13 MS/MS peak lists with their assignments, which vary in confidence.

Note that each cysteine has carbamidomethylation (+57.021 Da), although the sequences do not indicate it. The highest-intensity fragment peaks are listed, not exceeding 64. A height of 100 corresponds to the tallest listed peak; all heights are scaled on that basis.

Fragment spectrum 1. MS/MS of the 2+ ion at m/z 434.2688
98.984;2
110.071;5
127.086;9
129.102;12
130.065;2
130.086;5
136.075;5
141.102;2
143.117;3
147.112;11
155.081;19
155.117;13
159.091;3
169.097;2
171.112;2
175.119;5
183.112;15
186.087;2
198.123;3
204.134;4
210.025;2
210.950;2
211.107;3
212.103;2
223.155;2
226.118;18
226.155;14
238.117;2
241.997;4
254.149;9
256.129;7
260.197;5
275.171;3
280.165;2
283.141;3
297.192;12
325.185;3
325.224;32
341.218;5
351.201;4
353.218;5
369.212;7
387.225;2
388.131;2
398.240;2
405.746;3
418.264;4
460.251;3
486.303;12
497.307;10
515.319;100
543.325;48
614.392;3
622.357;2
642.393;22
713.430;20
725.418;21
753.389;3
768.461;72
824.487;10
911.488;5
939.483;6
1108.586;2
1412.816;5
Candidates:
1) VAT[Dehydrated]VPGTLK (good)
Monoisotopic mass: 866.5226 Da
Matched intensity: 49%
Order not shown by the fragments: G6-T7
Peak identities: {"y1-H2O+": 129.102, "y1-NH3+": 130.086, "a2+": 143.117, "y1+": 147.112, "b2+": 171.112, "a3+": 226.155, "PGT-H2O internal": 238.117, "b3+": 254.149, "PGT internal": 256.129, "y2+": 260.197, "T[Dehydrated]VP internal": 280.165, "a4+": 325.224, "AT[Dehydrated]VP internal": 351.201, "b4+": 353.218, "PGTL internal": 369.212, "y4+": 418.264, "y5-H2O+": 497.307, "y5+": 515.319, "y6+": 614.392, "y8+": 768.461}

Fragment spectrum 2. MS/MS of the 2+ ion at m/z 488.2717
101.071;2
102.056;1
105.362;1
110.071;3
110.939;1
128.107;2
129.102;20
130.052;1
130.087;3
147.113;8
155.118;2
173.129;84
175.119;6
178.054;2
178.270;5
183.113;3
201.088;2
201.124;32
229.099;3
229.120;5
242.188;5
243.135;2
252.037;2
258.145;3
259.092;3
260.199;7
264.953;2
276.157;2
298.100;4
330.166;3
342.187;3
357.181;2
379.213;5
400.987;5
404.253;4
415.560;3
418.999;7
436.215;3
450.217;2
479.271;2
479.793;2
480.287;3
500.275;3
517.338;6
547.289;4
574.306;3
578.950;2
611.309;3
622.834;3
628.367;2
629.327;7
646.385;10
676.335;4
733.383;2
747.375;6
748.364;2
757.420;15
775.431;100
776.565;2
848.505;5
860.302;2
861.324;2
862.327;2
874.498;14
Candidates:
1) TVEELKEK (firm)
Monoisotopic mass: 974.5284 Da
Matched intensity: 74%
Order not shown by the fragments: none
Peak identities: {"imm. E": 102.056, "y1-H2O+": 129.102, "y1-NH3+": 130.087, "y1+": 147.113, "a2+": 173.129, "b2-H2O+": 183.113, "b2+": 201.124, "VE internal": 229.120, "LK internal": 242.188, "EL internal": 243.135, "y2-H2O+": 258.145, "EE internal": 259.092, "y2+": 276.157, "b3+": 330.166, "b6-NH3++": 342.187, "y6-H2O++": 379.213, "y3+": 404.253, "precursor-H2O++": 479.271, "EELK internal": 500.275, "y4+": 517.338, "y5-H2O+": 628.367, "y5+": 646.385, "y6-H2O+": 757.420, "y6+": 775.431, "y7+": 874.498}

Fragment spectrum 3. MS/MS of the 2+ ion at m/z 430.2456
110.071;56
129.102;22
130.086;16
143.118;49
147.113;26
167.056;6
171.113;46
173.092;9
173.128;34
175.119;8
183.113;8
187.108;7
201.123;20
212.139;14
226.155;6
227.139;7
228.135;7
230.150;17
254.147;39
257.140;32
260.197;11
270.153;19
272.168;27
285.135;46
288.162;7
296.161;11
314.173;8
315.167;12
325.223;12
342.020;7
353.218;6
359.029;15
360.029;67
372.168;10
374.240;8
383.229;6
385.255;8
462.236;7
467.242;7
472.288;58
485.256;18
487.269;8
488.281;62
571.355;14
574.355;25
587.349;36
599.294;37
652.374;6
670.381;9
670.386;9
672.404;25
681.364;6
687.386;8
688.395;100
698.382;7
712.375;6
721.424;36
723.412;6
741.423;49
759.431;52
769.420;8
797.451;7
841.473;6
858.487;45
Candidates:
1) HFSLNLK isolated at M+1 (firm)
Monoisotopic mass: 857.4759 Da
Matched intensity: 31%
Order not shown by the fragments: none
Peak identities: {"imm. H": 110.071, "y1-H2O+": 129.102, "y1-NH3+": 130.086, "y1+": 147.113, "a2+": 257.140, "y2+": 260.197, "b2+": 285.135, "SLN internal": 315.167, "b3+": 372.168, "y3+": 374.240, "FSLN internal": 462.236, "b4-H2O+": 467.242, "b4+": 485.256, "y5+": 574.355, "b5+": 599.294, "b6+": 712.375, "y6+": 721.424, "precursor+": 858.487}

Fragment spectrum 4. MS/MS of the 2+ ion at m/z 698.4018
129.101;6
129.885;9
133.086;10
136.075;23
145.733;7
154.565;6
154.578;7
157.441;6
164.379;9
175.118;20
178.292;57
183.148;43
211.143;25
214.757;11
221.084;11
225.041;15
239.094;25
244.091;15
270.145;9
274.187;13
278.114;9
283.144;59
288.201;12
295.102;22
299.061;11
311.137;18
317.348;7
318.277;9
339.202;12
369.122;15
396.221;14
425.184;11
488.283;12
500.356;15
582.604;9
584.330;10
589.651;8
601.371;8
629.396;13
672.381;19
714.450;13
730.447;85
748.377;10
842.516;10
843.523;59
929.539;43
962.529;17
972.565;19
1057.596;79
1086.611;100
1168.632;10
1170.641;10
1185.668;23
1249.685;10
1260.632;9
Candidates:
1) [Delta:H(2)C(2)]-ALQGASQIIAEIR (fair)
Peak identities: {"y1+": 175.118, "a2+": 183.148, "b2+": 211.143, "y2+": 288.201, "b3+": 339.202, "b4+": 396.221, "y4+": 488.283, "y5-NH3+": 584.330, "y5+": 601.371, "y6+": 714.450, "y7+": 842.516, "y8+": 929.539, "b10-NH3+": 962.529, "y10+": 1057.596, "y11-NH3+": 1168.632, "y11+": 1185.668}

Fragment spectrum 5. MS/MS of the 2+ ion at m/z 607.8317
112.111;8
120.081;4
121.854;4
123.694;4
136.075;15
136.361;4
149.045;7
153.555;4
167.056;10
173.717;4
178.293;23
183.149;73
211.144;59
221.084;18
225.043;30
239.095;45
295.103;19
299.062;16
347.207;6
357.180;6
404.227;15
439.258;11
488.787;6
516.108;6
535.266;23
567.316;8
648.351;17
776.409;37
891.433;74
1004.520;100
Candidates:
1) [Delta:H(2)C(2)]-ALLDQLMGTAR (good)
Monoisotopic mass: 1213.6489 Da
Matched intensity: 65%
Order not shown by the fragments: A1-L2, T9-R11
Peak identities: {"a2+": 183.149, "b2+": 211.144, "y3+": 347.207, "LDQ internal": 357.180, "y4+": 404.227, "b4+": 439.258, "y5+": 535.266, "b5+": 567.316, "y6+": 648.351, "y7+": 776.409, "y8+": 891.433, "y9+": 1004.520}

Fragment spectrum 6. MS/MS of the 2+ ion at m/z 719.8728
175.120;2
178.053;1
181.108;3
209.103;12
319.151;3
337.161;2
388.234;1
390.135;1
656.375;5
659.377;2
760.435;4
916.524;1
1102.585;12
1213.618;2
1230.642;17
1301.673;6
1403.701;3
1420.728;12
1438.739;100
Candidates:
1) HAQGEK[Formyl]TTGINVR (good)
Monoisotopic mass: 1437.7324 Da
Matched intensity: 88%
Order not shown by the fragments: G4-E5, T8-I10, N11-V12
Peak identities: {"y1+": 175.120, "a2+": 181.108, "b2+": 209.103, "b3-H2O+": 319.151, "b3+": 337.161, "y3+": 388.234, "y6+": 659.377, "y7+": 760.435, "y8+": 916.524, "y10+": 1102.585, "y11-NH3+": 1213.618, "y11+": 1230.642, "y12+": 1301.673, "precursor+": 1438.739}

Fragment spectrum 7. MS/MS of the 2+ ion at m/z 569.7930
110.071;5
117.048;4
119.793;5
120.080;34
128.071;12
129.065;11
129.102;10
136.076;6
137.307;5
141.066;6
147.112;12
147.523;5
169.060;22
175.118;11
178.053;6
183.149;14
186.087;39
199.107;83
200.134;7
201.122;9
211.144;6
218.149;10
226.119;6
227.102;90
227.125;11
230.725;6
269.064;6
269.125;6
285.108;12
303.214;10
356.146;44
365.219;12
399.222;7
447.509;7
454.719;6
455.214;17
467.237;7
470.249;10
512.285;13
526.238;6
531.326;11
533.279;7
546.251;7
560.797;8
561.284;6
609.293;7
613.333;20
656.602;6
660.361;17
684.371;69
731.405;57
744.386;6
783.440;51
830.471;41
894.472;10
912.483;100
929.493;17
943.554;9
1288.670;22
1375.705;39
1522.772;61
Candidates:
1) [Delta:H(2)C(2)]-AEEVATFFAK (good)
Monoisotopic mass: 1137.5706 Da
Matched intensity: 51%
Order not shown by the fragments: A1-E2
Peak identities: {"imm. F": 120.080, "y1-H2O+": 129.102, "y1+": 147.112, "a2+": 199.107, "y2-NH3+": 201.122, "y2+": 218.149, "b2+": 227.102, "b3+": 356.146, "y3+": 365.219, "b4+": 455.214, "y4+": 512.285, "precursor-NH3++": 561.284, "b6-H2O+": 609.293, "y5+": 613.333, "y6+": 684.371, "y7+": 783.440, "y8-H2O+": 894.472, "y8+": 912.483}

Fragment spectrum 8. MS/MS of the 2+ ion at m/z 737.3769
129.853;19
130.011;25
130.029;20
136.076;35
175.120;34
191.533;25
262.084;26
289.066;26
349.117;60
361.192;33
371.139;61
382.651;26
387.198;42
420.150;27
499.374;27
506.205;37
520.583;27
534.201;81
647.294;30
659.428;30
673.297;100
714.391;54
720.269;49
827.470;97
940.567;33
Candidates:
1) CLN[Ammonia-loss]YILAQKPDR (fair)
Peak identities: {"imm. Y": 136.076, "y1+": 175.120, "b3+": 371.139, "y3+": 387.198, "a4+": 506.205, "b4+": 534.201, "b5+": 647.294, "y6+": 714.391, "y7+": 827.470, "y8+": 940.567}

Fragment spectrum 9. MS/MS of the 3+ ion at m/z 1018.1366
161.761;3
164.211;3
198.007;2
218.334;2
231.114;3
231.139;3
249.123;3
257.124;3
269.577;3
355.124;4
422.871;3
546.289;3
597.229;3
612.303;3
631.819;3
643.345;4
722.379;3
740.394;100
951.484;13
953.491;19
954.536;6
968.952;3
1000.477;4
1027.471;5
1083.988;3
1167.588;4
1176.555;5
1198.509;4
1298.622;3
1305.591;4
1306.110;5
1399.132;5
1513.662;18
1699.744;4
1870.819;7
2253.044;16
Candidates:
1) GAQGEGNSVSLDFQNSYMSKPDPPPSQSK (good)
Monoisotopic mass: 3051.3880 Da
Matched intensity: 55%
Order not shown by the fragments: G1-Q3, G4-E5, G6-S8, S10-L11, D12-Y17, S19-D22, P25-K29
Peak identities: {"b3+": 257.124, "y5+": 546.289, "b7-NH3+": 597.229, "y6+": 643.345, "y7-H2O+": 722.379, "y7+": 740.394, "b11+": 1000.477, "y11+": 1167.588, "y21++": 1176.555, "y12+": 1298.622, "y24++": 1305.591, "y20+": 2253.044}

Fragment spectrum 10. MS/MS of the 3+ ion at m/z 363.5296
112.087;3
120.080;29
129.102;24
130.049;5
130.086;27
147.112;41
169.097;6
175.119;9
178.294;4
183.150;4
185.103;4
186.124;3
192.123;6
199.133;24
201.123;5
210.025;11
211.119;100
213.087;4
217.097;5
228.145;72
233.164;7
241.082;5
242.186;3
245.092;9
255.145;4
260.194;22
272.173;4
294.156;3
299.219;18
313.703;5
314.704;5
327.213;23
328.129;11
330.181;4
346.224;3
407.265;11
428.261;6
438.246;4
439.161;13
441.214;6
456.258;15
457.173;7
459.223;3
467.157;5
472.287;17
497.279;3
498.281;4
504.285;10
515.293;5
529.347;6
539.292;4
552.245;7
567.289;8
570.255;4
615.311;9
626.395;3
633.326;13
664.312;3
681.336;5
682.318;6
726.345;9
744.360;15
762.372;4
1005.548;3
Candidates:
1) ARVEEN[Ammonia-loss]FLK (fair)
Peak identities: {"imm. R-NH3": 112.087, "imm. F": 120.080, "y1-H2O+": 129.102, "y1-NH3+": 130.086, "y1+": 147.112, "b2-NH3+": 211.119, "N[Ammonia-loss]F-CO internal": 217.097, "b2+": 228.145, "y2-H2O+": 242.186, "N[Ammonia-loss]F internal": 245.092, "y2+": 260.194, "a3+": 299.219, "b3+": 327.213, "y3+": 407.265, "a4+": 428.261, "b4-H2O+": 438.246, "b4+": 456.258, "y4+": 504.285, "b5-H2O+": 567.289, "y5-H2O+": 615.311, "y5+": 633.326, "b6-H2O+": 664.312, "b6+": 682.318, "y6-H2O+": 744.360, "y6+": 762.372}

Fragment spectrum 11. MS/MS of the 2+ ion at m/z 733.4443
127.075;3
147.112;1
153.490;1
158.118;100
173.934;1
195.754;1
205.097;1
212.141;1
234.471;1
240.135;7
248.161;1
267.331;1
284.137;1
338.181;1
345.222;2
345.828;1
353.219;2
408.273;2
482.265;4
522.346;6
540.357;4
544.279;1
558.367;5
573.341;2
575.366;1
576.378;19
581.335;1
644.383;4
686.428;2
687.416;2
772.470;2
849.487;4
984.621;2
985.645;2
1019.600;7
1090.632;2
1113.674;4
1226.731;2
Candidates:
1) [Delta:H(2)C(2)]-VNLEVIKPWITK (good)
Monoisotopic mass: 1464.8704 Da
Matched intensity: 16%
Order not shown by the fragments: V1-N2, P8-I10
Peak identities: {"y1+": 147.112, "a2+": 212.141, "b2+": 240.135, "y2+": 248.161, "b3+": 353.219, "b4+": 482.265, "b5+": 581.335, "y5+": 644.383, "y6+": 772.470, "y8+": 984.621, "y9+": 1113.674, "y10+": 1226.731}

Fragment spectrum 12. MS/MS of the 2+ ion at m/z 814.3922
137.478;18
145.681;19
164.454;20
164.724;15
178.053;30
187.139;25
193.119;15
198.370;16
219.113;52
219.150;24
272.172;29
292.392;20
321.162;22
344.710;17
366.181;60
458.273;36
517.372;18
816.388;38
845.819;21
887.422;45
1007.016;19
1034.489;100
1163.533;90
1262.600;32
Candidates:
1) FAFVEFADQN[Deamidated]SVPR (good)
Monoisotopic mass: 1626.7678 Da
Matched intensity: 62%
Order not shown by the fragments: F1-A2, D8-N10, S11-V12, P13-R14
Peak identities: {"b2+": 219.113, "y2+": 272.172, "b3+": 366.181, "y4+": 458.273, "y7+": 816.388, "y8+": 887.422, "y9+": 1034.489, "y10+": 1163.533, "y11+": 1262.600}

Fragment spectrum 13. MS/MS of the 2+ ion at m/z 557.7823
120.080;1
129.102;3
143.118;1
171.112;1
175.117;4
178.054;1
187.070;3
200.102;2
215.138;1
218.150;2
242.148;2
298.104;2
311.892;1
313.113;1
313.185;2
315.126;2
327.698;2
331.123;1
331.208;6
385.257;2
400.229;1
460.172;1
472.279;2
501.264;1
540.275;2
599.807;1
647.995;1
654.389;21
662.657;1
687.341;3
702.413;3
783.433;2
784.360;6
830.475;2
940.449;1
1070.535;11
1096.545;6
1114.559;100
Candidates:
1) GSGEEPATPLR isolated at M+1 (fair)
Peak identities: {"y1+": 175.117, "b4-H2O+": 313.113, "y6++": 327.698, "b4+": 331.123, "y3+": 385.257, "b5+": 460.172, "y6+": 654.389, "y7+": 783.433}

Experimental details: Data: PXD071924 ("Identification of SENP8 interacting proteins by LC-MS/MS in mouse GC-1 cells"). Organism of origin: Mus musculus. The protease used was trypsin. Instrument of acquisition: Orbitrap Fusion Lumos. Processing: isotope clusters collapsed and converted to charge 1; other peaks left as measured.